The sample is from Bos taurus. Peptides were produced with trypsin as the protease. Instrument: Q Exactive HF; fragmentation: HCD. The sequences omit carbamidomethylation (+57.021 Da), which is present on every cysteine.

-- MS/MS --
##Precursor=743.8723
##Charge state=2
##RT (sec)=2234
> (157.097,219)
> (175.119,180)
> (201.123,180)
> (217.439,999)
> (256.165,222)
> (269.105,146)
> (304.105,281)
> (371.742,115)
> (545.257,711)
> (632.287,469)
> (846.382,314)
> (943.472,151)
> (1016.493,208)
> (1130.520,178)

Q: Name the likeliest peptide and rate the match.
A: GVVTNGLDVSPGDEK
Confidence: 99%

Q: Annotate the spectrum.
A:
b2	157.097
internal VT	201.123
b3	256.165
y5	545.257
y6	632.287
y8	846.382
y10	1016.493
y11	1130.520

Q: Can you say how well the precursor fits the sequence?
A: Error in ppm: -0.7 (calculated m/z 743.8728).

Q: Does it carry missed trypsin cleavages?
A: None were missed.